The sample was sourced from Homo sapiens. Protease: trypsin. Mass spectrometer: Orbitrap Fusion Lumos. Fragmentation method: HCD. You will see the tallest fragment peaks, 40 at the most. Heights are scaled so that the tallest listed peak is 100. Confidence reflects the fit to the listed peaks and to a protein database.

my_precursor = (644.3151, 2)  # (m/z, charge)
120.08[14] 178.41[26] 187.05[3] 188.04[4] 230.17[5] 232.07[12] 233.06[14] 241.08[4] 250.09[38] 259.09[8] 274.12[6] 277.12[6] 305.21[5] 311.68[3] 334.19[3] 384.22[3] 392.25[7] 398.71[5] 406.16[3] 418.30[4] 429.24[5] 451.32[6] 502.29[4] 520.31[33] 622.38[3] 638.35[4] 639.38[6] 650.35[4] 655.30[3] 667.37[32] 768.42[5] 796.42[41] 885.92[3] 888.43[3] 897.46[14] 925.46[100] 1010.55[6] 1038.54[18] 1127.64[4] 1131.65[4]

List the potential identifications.
[TMTpro]-SQFEELC[Carbamidomethyl]A [confident]

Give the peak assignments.
120.08 = Imm-F, 232.07 = y2-18, 241.08 = internal-EE-18, 250.09 = y2, 259.09 = internal-EE, 274.12 = internal-LC[Carbamidomethyl], 277.12 = internal-FE, 305.21 = tag ion, 392.25 = b1, 406.16 = internal-FEE, 502.29 = b2-18, 520.31 = b2, 639.38 = a3, 650.35 = b3-17, 667.37 = b3, 768.42 = a4, 796.42 = b4, 897.46 = a5, 925.46 = b5, 1010.55 = a6, 1038.54 = b6

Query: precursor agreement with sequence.
Theoretical m/z = 644.3141, thus error = +1.5 ppm.